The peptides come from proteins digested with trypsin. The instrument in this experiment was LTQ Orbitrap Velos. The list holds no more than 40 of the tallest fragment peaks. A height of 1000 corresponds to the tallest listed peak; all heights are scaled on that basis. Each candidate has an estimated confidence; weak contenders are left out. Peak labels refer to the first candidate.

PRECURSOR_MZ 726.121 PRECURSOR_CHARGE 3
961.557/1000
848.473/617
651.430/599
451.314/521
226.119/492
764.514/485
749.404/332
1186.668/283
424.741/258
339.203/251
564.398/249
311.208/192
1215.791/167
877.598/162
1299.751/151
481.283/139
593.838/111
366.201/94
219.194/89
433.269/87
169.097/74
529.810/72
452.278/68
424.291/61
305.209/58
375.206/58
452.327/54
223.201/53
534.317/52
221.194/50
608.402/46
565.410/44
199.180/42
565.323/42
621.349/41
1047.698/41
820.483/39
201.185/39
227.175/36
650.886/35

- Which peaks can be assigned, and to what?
  961.557 -> b6, 848.473 -> b5, 651.430 -> y3, 451.314 -> y1, 226.119 -> internal PAG, 764.514 -> y4, 749.404 -> b4, 1186.668 -> b9, 339.203 -> internal LPAG, 564.398 -> y2, 1215.791 -> y9, 877.598 -> y5, 1299.751 -> b10, 433.269 -> b1, 169.097 -> internal PA, 305.209 -> tag ion, 534.317 -> b2, 608.402 -> y9(2+), 199.180 -> internal LI-CO, 621.349 -> b3, 1047.698 -> y7, 820.483 -> a5, 227.175 -> internal LI

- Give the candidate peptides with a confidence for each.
  (itraq8)-QTSQVLPAGLILSIK(itraq8)
ID confidence: confident, 99%

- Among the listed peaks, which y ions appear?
  y1, y2, y3, y4, y5, y7 and y9.

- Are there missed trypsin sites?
  No, none.

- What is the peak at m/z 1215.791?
  That's y9 at m/z 1215.791, in other words the last 9 residues (PAGLILSIK), charge 1+.

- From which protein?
  Cytochrome f (petA, A0T0C9), residues 231 to 245.